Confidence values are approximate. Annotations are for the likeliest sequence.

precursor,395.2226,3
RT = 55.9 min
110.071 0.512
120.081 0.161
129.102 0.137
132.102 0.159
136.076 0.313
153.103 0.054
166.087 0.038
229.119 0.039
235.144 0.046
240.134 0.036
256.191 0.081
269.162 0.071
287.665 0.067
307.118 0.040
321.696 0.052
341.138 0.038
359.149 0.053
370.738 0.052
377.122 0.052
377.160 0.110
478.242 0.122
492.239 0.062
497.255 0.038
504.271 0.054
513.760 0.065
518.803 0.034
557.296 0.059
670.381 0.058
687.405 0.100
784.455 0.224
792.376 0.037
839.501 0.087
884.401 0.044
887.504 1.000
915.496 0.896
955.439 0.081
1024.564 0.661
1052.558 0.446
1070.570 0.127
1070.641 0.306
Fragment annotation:
132.102: y1 +L
269.162: y2 +H
497.255: y4 +PM
287.665: b4++
687.405: b5 +L
784.455: b6 +P
915.496: b7 +M
1052.558: b8 +H
557.296: b4-NH3
670.381: b5-NH3
887.504: a7
1024.564: a8
110.071: imm. H
120.081: imm. F
Peptide matches:
* FRRNLPMHL (0.99)
Mods: none | Calculated monoisotopic mass: 1182.6444 Da | Mass error: +1.3 ppm | Share of listed intensity explained: 67% | Cleavages seen: 5 of 8 | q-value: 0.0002 | Protein match: NFX1-type zinc finger-containing protein 1 (ZNFX1, Q9P2E3) | Taxon: Homo sapiens | Neutral mass: 1182.646 Da | Residues whose order the peaks leave open: F1-N4

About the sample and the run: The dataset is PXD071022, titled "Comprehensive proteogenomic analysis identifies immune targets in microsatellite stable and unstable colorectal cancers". Organism: Homo sapiens. The sample: material: primary tumor tissue (large intestine); clinical group: colorectal adenocarcinoma; extract: HLA class I peptides (W6/32 immunoprecipitation). Proteolytic digestion was not part of the sample preparation. Data were collected on Orbitrap Ascend.